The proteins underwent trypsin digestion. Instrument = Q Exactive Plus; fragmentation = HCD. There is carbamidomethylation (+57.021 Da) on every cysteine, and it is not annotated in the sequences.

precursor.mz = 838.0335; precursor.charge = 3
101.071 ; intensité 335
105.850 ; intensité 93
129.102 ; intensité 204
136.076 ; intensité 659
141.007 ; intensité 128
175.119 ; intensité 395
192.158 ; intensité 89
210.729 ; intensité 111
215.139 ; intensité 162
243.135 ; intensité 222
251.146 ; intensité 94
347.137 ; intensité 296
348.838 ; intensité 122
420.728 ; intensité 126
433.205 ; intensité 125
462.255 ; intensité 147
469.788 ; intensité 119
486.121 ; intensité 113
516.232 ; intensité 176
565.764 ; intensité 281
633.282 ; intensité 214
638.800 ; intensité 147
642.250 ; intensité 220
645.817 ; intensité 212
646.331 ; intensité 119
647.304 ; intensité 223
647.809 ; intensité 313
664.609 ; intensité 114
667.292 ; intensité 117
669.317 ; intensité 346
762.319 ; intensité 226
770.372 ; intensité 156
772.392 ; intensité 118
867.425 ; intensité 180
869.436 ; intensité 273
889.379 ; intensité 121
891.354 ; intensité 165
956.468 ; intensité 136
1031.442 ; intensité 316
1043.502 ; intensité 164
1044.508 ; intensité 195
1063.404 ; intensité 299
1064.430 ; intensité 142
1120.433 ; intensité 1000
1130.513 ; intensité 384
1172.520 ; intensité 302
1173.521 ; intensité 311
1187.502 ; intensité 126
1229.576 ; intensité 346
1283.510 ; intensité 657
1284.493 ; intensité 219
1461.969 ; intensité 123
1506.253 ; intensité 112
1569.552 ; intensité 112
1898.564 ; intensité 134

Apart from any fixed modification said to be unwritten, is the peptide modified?
None.

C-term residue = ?
Arginine (R)

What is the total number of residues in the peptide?
The peptide is 22 residues long.

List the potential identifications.
IEEGKSEEEVVYGGDEEAEEER
Reliability: 99%
Alternative assignments: none close

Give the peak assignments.
136.076 = imm. Y | 175.119 = y1 | 215.139 = a2 | 243.135 = b2 | 433.205 = y3 | 516.232 = b9 2+ | 565.764 = b10 2+ | 633.282 = y5 | 642.250 = y11 2+ | 762.319 = y6 | 891.354 = y7 | 1031.442 = b9 | 1063.404 = y9 | 1120.433 = y10 | 1130.513 = b10 | 1229.576 = b11 | 1283.510 = y11

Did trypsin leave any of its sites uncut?
1 in total, after K5.

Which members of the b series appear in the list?
b2, b9, b10 and b11.